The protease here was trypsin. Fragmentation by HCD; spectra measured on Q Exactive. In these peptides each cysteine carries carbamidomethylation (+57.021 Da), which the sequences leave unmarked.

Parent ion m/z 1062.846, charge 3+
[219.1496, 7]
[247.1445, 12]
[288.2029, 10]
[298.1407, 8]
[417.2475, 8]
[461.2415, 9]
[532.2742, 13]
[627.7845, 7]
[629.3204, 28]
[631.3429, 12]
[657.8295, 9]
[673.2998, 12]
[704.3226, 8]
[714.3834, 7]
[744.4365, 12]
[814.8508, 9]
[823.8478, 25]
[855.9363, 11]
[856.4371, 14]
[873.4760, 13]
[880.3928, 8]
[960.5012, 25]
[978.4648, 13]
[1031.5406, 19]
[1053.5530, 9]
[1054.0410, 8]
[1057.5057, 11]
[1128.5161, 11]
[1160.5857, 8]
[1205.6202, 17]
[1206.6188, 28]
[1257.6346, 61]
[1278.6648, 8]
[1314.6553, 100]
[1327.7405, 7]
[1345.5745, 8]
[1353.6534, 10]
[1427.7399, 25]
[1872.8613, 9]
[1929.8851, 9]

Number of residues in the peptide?
Number of residues: 30.

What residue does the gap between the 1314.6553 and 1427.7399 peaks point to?
The distance between the peaks is 113.0846, which fits the residue mass of leucine or isoleucine (L/I), 113.0841.

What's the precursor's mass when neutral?
In daltons, 3185.516, from (m/z − 1.00728) × 3.

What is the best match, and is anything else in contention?
VFVDPM[+15.9949]HGSAAGCVSDLLGPEASELVDEIR
Confidence: 99%
Alternative assignments: none

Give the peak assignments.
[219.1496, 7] a_2
[247.1445, 12] b_2
[288.2029, 10] y_2
[298.1407, 8] internal PEA
[417.2475, 8] y_3
[461.2415, 9] b_4
[532.2742, 13] y_4
[627.7845, 7] unassigned
[629.3204, 28] y_11++
[631.3429, 12] y_5
[657.8295, 9] y_12++
[673.2998, 12] unassigned
[704.3226, 8] unassigned
[714.3834, 7] y_13++
[744.4365, 12] y_6
[814.8508, 9] b_16-H2O++
[823.8478, 25] b_16++
[855.9363, 11] unassigned
[856.4371, 14] y_7-NH3
[873.4760, 13] y_7
[880.3928, 8] b_17++
[960.5012, 25] y_8
[978.4648, 13] unassigned
[1031.5406, 19] y_9
[1053.5530, 9] unassigned
[1054.0410, 8] unassigned
[1057.5057, 11] unassigned
[1128.5161, 11] b_11
[1160.5857, 8] y_10
[1205.6202, 17] unassigned
[1206.6188, 28] unassigned
[1257.6346, 61] y_11
[1278.6648, 8] unassigned
[1314.6553, 100] y_12
[1327.7405, 7] unassigned
[1345.5745, 8] b_13
[1353.6534, 10] unassigned
[1427.7399, 25] y_13
[1872.8613, 9] b_18
[1929.8851, 9] b_19

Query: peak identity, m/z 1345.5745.
For m/z 1345.5745, the assignment is b_13: the first 13 residues (VFVDPMHGSAAGC), charge 1+.

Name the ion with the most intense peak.
The m/z 1314.6553 peak is y_12, meaning the last 12 residues (GPEASELVDEIR), charge 1+.

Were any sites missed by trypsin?
Zero.

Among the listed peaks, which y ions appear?
y2, y3, y4, y5, y6, y7, y8, y9, y10, y11, y12 and y13.